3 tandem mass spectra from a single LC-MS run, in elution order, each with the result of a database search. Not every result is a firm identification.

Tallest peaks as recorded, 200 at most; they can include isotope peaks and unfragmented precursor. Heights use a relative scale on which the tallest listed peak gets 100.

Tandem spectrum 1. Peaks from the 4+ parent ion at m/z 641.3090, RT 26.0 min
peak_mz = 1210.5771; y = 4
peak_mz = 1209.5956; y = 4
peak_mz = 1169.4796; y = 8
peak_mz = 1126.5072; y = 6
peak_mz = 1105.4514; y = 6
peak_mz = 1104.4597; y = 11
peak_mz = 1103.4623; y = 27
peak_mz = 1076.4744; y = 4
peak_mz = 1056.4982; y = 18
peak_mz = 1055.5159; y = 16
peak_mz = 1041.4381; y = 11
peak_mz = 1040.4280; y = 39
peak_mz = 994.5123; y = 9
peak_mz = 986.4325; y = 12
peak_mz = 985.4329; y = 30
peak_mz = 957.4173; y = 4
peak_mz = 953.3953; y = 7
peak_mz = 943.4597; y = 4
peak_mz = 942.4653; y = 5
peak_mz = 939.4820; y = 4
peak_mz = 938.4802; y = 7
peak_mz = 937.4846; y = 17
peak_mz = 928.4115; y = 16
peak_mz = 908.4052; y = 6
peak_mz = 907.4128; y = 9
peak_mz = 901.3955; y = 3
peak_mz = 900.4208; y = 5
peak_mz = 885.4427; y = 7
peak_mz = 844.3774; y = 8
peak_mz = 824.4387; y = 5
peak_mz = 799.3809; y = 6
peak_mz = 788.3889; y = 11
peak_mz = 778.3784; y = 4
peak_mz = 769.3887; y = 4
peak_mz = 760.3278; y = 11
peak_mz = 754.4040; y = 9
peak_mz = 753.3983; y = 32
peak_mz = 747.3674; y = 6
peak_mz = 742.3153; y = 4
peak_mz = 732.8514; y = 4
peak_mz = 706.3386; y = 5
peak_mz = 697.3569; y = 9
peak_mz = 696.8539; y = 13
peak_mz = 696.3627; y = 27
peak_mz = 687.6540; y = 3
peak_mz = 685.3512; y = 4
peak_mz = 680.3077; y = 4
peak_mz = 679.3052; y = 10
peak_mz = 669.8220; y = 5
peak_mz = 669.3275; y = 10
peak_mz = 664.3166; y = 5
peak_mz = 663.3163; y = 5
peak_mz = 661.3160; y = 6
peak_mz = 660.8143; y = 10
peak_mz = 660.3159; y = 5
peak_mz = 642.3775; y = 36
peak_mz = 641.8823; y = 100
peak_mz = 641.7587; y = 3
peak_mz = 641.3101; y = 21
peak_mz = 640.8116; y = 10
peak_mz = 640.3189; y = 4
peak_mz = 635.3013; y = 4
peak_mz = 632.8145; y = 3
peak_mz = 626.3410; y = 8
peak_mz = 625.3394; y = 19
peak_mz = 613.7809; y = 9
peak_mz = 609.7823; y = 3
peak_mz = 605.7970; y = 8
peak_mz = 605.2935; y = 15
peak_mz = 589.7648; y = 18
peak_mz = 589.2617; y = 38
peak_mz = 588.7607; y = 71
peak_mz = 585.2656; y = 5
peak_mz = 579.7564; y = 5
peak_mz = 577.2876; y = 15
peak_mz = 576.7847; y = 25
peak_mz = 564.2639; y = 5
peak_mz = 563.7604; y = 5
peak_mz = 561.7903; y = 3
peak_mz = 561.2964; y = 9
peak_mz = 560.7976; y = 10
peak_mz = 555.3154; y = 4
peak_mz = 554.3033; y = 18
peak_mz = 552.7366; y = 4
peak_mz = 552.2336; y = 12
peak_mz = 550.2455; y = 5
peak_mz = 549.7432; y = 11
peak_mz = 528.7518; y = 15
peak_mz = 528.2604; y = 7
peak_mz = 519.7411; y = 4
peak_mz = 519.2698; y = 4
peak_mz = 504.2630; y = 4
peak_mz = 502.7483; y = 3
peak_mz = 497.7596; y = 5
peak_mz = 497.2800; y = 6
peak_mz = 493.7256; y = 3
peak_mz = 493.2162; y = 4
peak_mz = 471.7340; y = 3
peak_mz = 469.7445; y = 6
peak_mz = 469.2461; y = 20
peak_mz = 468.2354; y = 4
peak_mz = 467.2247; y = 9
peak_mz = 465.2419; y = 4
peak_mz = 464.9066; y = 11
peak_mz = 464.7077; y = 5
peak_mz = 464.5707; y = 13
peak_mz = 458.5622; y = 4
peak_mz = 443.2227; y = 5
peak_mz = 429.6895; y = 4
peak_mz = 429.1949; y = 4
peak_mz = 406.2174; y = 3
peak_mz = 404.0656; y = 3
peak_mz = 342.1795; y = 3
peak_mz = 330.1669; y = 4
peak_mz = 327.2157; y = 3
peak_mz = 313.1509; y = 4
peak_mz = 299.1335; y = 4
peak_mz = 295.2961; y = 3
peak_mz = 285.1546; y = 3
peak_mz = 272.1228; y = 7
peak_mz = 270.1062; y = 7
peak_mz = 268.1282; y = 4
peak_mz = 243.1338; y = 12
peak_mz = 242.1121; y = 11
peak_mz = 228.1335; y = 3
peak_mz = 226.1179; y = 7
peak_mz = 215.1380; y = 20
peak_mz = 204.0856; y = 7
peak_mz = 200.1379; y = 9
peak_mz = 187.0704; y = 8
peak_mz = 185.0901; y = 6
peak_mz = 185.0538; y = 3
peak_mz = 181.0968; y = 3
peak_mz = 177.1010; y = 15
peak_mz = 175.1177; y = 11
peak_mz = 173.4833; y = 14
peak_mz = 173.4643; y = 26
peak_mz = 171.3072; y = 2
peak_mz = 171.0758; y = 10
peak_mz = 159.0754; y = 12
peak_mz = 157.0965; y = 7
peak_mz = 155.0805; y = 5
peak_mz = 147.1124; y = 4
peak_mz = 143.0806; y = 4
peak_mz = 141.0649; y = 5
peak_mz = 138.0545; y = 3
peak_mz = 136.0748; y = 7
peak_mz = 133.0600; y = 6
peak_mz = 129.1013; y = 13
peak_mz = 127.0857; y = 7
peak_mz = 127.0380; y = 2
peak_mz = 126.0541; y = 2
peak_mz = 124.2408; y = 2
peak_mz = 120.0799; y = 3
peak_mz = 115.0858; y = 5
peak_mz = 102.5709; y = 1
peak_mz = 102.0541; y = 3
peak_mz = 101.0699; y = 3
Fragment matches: 101.0699 immonium Q, 102.0541 immonium E, 159.0754 a2, 175.1177 y1, 187.0704 b2, 443.2227 y8^2, 471.7340 y9^2, 519.7411 y10-NH3^2, 528.2604 y10^2, 563.7604 b13^2, 564.2639 b13^2 isotope, 576.7847 y11^2, 577.2876 y11^2 isotope, 605.2935 y12^2, 605.7970 y12^2 isotope, 641.3101 precursor^4, 660.3159 y13-H2O^2, 660.8143 y13-NH3^2, 661.3160 y13-NH3^2 isotope, 669.3275 y13^2, 747.3674 y15^2, 788.3889 y7, 844.3774 b10, 885.4427 y8, 942.4653 y9, 1055.5159 y10, 1126.5072 b13, 1209.5956 y12
Leading candidate: GEAGAKGESGPQGVQGPP[Oxidation]GPP[Oxidation]GEEGKR, probability 0.40

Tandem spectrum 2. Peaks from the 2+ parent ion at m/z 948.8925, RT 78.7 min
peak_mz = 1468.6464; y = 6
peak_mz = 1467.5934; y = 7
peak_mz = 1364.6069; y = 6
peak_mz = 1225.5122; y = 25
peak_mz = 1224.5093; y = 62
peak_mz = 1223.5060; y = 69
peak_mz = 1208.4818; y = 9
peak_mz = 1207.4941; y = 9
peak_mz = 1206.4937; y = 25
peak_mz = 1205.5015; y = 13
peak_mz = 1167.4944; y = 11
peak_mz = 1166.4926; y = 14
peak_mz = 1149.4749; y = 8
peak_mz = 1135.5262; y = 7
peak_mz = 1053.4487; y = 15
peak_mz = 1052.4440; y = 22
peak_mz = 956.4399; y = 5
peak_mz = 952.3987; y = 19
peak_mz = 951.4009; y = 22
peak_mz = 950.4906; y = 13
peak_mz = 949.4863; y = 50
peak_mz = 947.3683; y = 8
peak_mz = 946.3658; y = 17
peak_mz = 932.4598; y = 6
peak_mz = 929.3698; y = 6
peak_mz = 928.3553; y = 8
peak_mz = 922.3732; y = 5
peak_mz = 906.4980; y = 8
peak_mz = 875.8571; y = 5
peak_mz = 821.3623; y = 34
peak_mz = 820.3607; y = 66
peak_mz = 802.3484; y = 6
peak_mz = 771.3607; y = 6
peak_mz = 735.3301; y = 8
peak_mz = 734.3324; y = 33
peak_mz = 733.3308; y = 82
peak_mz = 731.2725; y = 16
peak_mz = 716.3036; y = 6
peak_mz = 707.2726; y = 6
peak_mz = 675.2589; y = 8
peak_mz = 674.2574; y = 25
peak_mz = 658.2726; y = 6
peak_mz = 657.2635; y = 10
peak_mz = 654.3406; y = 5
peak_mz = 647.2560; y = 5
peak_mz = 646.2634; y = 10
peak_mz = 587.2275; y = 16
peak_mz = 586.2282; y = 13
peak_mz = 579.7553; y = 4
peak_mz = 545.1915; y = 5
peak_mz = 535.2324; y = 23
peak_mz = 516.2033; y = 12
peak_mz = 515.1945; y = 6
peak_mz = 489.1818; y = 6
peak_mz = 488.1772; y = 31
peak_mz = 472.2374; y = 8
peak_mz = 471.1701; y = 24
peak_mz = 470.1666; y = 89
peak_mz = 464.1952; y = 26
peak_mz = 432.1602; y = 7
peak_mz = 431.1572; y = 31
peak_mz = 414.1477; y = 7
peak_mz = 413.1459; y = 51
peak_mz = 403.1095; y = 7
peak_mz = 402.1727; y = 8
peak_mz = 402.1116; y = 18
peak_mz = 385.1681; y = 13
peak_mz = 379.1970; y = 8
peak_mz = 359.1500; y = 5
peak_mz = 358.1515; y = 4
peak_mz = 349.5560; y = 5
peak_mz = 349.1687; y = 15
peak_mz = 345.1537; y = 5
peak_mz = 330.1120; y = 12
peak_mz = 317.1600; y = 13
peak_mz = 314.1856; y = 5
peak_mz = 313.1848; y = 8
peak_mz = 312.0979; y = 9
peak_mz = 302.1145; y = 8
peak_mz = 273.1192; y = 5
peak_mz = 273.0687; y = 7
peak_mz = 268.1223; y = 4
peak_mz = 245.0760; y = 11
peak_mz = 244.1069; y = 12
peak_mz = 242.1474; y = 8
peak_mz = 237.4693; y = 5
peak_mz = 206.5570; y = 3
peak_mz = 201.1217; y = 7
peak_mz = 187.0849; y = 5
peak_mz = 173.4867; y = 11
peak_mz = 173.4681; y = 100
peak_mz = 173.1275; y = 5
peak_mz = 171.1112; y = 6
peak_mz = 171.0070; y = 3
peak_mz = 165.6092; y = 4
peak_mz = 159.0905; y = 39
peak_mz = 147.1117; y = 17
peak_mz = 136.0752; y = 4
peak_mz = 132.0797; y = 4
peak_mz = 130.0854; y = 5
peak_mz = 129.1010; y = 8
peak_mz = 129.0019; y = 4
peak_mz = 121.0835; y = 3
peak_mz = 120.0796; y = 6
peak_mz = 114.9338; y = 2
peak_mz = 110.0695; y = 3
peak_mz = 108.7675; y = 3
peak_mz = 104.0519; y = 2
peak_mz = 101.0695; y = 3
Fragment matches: 104.0519 immonium M, 129.1010 y1-H2O, 130.0854 y1-NH3, 147.1117 y1, 159.0905 immonium W, 173.1275 internal-VT-CO, 201.1217 internal-VT, 244.1069 internal-GW, 273.1192 internal-GNT, 302.1145 a3, 312.0979 b3-H2O, 330.1120 b3, 345.1537 internal-TGW, 349.1687 y3, 385.1681 internal-PTAD, 402.1727 internal-TGWG, 413.1459 b4-H2O, 414.1477 b4-H2O isotope, 431.1572 b4, 432.1602 b4 isotope, 464.1952 y4, 470.1666 b5-H2O, 471.1701 b5-H2O isotope, 488.1772 b5, 489.1818 b5 isotope, 535.2324 y5, 587.2275 internal-PTADSD, 646.2634 a6, 674.2574 b6, 675.2589 b6 isotope, 716.3036 y7-NH3, 731.2725 b7, 733.3308 y7, 734.3324 y7 isotope, 735.3301 y7 2nd isotope, 802.3484 y8-H2O, 820.3607 y8, 821.3623 y8 isotope, 928.3553 b9-H2O, 946.3658 b9, 947.3683 b9 isotope, 951.4009 y9, 952.3987 y9 isotope, 1052.4440 y10, 1053.4487 y10 isotope, 1149.4749 y11-NH3, 1166.4926 y11, 1167.4944 y11 isotope, 1205.5015 y12-H2O, 1206.4937 y12-NH3, 1207.4941 y12-NH3 isotope, 1223.5060 y12, 1224.5093 y12 isotope, 1225.5122 y12 2nd isotope
Leading candidate: C[Pyro-carbamidomethyl]SVTGWGNTMSPTADSDK, probability 0.70

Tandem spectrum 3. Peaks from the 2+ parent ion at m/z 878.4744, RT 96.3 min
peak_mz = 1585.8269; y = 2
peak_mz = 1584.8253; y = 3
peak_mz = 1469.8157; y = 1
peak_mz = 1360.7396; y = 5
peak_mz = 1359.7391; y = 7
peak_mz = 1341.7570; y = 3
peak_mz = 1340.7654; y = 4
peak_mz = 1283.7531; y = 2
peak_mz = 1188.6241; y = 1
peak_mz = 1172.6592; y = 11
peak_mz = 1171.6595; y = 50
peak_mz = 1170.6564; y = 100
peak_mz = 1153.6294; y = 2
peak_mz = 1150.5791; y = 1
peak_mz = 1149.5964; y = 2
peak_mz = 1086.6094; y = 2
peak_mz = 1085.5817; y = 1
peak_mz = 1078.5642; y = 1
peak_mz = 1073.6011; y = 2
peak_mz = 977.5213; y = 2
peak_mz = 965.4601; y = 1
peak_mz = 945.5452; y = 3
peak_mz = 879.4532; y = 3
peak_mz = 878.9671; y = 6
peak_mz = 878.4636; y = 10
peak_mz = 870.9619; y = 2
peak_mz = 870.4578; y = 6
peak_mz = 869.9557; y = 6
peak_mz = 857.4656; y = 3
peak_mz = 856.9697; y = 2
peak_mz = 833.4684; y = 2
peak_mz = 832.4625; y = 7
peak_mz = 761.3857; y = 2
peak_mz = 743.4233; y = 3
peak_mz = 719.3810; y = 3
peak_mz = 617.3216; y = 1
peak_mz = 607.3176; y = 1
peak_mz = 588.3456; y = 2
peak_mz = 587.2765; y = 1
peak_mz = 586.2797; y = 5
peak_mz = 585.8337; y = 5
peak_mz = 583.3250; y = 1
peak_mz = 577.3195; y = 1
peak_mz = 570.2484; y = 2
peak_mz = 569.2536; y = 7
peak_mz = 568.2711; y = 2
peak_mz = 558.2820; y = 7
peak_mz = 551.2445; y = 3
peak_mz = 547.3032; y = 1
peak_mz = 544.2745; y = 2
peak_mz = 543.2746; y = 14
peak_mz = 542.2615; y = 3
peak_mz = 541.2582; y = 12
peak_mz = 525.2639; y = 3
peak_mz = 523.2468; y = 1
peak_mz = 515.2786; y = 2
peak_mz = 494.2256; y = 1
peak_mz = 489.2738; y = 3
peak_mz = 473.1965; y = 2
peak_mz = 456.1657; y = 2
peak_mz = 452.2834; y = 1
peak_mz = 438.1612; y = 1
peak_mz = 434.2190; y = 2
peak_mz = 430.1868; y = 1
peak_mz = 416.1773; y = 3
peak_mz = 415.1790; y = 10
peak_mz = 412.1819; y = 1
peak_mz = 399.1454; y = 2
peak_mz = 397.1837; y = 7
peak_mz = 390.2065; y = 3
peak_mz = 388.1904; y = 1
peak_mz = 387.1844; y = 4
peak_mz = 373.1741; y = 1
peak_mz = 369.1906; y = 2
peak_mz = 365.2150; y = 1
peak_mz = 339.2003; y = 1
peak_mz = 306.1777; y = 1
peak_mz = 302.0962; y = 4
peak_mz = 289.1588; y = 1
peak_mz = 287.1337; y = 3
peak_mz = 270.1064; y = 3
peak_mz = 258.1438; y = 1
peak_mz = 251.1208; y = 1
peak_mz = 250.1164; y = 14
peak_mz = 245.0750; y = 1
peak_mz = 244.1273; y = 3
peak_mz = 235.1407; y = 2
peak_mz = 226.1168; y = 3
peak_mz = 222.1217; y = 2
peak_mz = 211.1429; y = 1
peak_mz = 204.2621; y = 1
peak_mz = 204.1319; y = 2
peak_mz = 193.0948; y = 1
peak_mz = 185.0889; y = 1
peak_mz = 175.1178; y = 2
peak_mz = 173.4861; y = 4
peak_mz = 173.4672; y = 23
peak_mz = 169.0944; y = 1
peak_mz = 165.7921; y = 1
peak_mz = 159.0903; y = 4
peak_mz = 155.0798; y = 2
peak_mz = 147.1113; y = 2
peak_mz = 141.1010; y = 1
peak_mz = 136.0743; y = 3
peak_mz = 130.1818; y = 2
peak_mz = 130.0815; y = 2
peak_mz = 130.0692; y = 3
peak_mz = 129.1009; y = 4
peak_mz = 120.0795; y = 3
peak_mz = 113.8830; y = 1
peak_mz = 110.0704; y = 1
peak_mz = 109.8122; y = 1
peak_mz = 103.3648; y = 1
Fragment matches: 175.1178 y1, 211.1429 internal-IP, 226.1168 internal-PQ, 245.0750 internal-DE, 258.1438 internal-VTG, 270.1064 b2-NH3, 287.1337 b2, 289.1588 y3, 302.0962 internal-DEG, 339.2003 internal-IPQ, 390.2065 y4, 399.1454 b3-NH3, 415.1790 internal-DEGI, 416.1773 b3, 452.2834 internal-IPQI, 456.1657 b4-NH3, 473.1965 b4, 489.2738 y5, 558.2820 a5, 568.2711 b5-H2O, 569.2536 b5-NH3, 577.3195 y11-NH3^2, 583.3250 internal-PQILM, 585.8337 y11^2, 586.2797 b5, 588.3456 y6, 719.3810 y7, 832.4625 y8, 833.4684 y8 isotope, 869.9557 precursor-NH3^2, 870.4578 precursor-NH3^2 isotope, 870.9619 precursor-NH3^2 2nd isotope, 878.4636 precursor^2, 878.9671 precursor^2 isotope, 945.5452 y9, 1073.6011 y10, 1150.5791 b10-H2O, 1153.6294 y11-NH3, 1170.6564 y11, 1171.6595 y11 isotope, 1172.6592 y11 2nd isotope, 1283.7531 y12, 1340.7654 y13, 1469.8157 y14, 1584.8253 y15, 1585.8269 y15 isotope
Leading candidate: [Carbamyl]-KDEGIPQILMVVTGGR, probability 0.90
Modified residues: carbamylation on the N-terminus; Explained intensity: 61%; Backbone bonds with an ion: 14 of 15; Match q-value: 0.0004

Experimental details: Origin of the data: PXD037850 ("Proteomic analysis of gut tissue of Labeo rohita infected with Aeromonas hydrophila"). Biological source: Labeo rohita. SDS lysis, FASP trypsin digestion, C18 tip cleanup; 1 ug peptides on Easy-nLC 1200 with Orbitrap Fusion, 120 min gradient, DDA, label-free quantification. Recorded for this sample: material: intestine tissue; treatment: vehicle (PBS injection); time: 48 hours post infection. The digesting enzyme was trypsin. The mass spectrometer used was Orbitrap Fusion, with HCD as the fragmentation method.